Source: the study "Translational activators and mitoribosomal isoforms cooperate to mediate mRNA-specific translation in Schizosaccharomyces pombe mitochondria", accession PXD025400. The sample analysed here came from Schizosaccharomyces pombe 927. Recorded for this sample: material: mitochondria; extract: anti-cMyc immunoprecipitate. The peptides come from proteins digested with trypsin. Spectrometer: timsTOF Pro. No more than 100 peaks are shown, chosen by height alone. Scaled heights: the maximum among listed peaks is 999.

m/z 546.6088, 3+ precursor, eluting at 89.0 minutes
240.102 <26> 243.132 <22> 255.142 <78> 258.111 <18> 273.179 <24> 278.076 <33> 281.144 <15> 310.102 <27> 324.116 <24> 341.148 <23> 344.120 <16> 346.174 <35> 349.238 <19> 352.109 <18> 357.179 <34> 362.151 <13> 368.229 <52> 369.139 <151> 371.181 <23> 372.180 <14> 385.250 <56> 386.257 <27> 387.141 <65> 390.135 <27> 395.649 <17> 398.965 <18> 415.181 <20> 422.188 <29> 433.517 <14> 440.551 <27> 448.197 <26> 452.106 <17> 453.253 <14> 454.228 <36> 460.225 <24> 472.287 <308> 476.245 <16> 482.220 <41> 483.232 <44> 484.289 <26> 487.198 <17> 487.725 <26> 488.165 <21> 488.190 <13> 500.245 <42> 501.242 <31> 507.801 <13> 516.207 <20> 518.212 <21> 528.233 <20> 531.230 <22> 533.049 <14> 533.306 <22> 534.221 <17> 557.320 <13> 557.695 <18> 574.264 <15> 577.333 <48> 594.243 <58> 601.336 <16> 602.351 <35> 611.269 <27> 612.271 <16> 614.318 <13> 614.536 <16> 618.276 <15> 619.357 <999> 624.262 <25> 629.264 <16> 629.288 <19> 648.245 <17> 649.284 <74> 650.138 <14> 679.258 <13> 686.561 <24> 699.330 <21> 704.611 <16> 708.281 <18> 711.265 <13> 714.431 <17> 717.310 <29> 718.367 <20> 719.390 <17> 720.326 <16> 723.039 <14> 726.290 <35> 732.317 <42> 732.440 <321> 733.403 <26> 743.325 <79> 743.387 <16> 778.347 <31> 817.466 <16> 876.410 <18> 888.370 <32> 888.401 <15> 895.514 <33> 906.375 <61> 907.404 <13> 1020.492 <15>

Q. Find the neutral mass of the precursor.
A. 1636.805 Da, calculated as (m/z − 1.00728) × 3.

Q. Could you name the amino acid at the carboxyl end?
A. Arginine [R].

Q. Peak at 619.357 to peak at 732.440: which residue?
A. The difference is 113.083, which corresponds to leucine or isoleucine (L/I), residue mass 113.084.

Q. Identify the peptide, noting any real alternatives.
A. EQELENYIFSLPR
ID confidence: 99%

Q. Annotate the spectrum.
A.
240.102 b2-18
255.142 y2-17
258.111 b2
357.179 internal LEN
368.229 y3-17
369.139 b3-18
372.180 internal ELE
385.250 y3
386.257 y3 isotope
472.287 y4
482.220 b4-18
500.245 b4
601.336 y5-18
611.269 b5-18
612.271 b5-18 isotope
619.357 y5
629.288 b5
714.431 y6-18
726.290 b6-17
732.440 y6
743.325 b6
888.370 b7-18
895.514 y7
906.375 b7

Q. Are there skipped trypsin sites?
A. No missed cleavages.